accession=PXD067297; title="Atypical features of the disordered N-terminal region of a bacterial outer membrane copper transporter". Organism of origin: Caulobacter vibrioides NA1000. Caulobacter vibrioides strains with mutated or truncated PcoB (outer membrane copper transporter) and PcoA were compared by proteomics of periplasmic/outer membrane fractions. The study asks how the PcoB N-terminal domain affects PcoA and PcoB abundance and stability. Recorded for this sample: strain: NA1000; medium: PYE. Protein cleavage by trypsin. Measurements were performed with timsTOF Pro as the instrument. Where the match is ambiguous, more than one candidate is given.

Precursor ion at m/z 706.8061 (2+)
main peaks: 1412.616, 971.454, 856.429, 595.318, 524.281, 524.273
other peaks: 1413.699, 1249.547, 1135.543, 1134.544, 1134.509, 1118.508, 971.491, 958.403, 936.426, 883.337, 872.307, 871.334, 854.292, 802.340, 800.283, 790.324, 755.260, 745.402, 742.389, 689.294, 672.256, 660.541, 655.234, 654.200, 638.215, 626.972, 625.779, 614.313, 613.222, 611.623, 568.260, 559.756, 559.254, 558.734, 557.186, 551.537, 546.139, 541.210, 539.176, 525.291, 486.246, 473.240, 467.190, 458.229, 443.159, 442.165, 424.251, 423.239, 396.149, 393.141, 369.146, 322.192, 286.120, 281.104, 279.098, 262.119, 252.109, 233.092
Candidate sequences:
1) YDYDNFATTFR - firm, 99%
Modified residues: none
Elemental formula: C65H85N15O21
Calculated monoisotopic mass: 1411.6044 Da
Error: -4.8 ppm
Matched intensity: 62%
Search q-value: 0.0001
Source protein: TonB-dependent receptor (CCNA_00486, A0A0H3C5I6)
Location: 640-650
Measured neutral mass: 1411.598 Da
Residues the ladder does not order: F10-R11
Assigned peaks: 262.119 is int. NF, 279.098 is b2, 322.192 is y2, 393.141 is int. YDN, 423.239 is y3, 442.165 is b3, 524.281 is y4, 539.176 is b4-H2O, 557.186 is b4, 559.254 is y9-NH3++, 559.756 is y9-NH3++ 13C, 595.318 is y5, 654.200 is b5-NH3, 742.389 is y6, 800.283 is b6-H2O, 856.429 is y7, 871.334 is b7-H2O, 872.307 is b7-NH3, 971.454 is y8, 1134.509 is y9, 1249.547 is y10, 1412.616 is precursor